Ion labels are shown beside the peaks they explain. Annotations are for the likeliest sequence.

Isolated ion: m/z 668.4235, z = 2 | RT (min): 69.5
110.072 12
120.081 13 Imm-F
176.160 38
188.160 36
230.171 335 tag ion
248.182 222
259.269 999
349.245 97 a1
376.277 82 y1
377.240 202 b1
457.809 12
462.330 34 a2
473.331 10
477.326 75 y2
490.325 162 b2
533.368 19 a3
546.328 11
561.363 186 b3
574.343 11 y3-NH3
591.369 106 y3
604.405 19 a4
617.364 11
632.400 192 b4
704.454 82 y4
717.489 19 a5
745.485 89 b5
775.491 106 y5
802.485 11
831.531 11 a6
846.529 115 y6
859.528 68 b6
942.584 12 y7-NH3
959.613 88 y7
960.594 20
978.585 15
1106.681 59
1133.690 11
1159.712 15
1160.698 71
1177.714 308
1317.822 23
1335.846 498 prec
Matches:
* [TMT6plex]-FLAALNTK[TMT6plex] | near certain, 99%
Elemental formula: C57[13C]8H108N12[15N]2O15 | Theoretical neutral mass: 1334.8328 Da | Bond coverage: 7 of 7 | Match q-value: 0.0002 | From protein: Probable anti-sigma-M factor YhdL (yhdL, O07581) | Position in protein: 270-277 | Order taken from the database: none

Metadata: Material from Bacillus subtilis PY79 was analysed. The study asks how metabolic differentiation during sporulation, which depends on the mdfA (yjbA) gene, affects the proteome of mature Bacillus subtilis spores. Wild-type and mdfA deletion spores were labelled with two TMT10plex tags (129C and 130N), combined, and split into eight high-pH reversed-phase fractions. The sample: strain: PY79; material: mature spores; extract: high pH reversed-phase peptide fraction; fraction: 8. Digestion was done with trypsin. Instrument used: Orbitrap Fusion.